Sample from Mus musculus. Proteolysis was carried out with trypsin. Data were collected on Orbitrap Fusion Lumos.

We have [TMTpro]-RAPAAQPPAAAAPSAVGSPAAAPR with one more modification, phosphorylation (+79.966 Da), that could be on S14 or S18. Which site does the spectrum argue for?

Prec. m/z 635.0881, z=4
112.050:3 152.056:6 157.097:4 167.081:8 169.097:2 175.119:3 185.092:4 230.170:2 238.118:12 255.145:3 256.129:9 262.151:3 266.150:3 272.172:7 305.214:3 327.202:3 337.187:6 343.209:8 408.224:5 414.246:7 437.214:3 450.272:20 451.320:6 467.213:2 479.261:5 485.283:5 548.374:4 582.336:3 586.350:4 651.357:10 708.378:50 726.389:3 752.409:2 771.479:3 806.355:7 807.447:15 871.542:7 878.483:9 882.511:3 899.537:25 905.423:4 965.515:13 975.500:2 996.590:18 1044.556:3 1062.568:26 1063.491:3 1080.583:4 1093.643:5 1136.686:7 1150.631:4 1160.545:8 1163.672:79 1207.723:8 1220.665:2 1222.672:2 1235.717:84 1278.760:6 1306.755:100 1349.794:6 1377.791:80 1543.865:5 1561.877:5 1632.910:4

Site = S18; peptide = [TMTpro]-RAPAAQPPAAAAPSAVGS[Phospho]PAAAPR. On the basis of y8 at 806.355, y9 at 905.423 and b14 at 1561.877, the site that fits is S18, not S14.

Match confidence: confident
Annotation: internal VG (157.097), internal PS-H2O (167.081), internal AP (169.097), y1 (175.119), internal PS (185.092), internal APS-H2O (238.118), y2-NH3 (255.145), internal APS (256.129), internal PPA (266.150), y2 (272.172), cleaved tag (305.214), internal PPAA (337.187), y3 (343.209), internal PPAAA (408.224), y4 (414.246), b6^2+ (450.272), internal PPAAAA (479.261), y5 (485.283), y6 (582.336), y7-H3PO4 (651.357), y8-H3PO4 (708.378), b5 (771.479), y8 (806.355), y9-H3PO4 (807.447), a6 (871.542), y10-H3PO4 (878.483), b6-NH3 (882.511), b6 (899.537), y9 (905.423), y11-H3PO4 (965.515), b7 (996.590), y11 (1063.491), b8 (1093.643), y12 (1160.545), a10 (1207.723), b10 (1235.717), a11 (1278.760), b11 (1306.755), a12 (1349.794), b12 (1377.791), b14-H2O (1543.865), b14 (1561.877), b15 (1632.910)